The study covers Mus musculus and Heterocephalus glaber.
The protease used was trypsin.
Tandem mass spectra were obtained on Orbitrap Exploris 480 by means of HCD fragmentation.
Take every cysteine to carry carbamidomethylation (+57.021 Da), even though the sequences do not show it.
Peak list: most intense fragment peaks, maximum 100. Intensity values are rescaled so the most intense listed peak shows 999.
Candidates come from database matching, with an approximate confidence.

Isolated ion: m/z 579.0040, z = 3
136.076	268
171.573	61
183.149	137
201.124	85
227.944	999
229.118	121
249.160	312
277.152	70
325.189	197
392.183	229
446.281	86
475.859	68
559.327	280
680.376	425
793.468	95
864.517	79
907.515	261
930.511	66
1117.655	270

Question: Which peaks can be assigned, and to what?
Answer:
m/z 136.076: Y immonium
m/z 201.124: internal VT
m/z 229.118: internal ID
m/z 249.160: a2
m/z 277.152: b2
m/z 325.189: internal PIN
m/z 392.183: b3
m/z 446.281: y4
m/z 559.327: y10++
m/z 680.376: y6
m/z 793.468: y7
m/z 907.515: y8
m/z 1117.655: y10

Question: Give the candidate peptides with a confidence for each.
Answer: YIDLIPINLPHAVTR
ID confidence: 99%

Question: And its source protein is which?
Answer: unspecific monooxygenase (CYP2C9, A0A0P6J0T3, Heterocephalus glaber), residues 358 to 372 (shared; other genes: 1).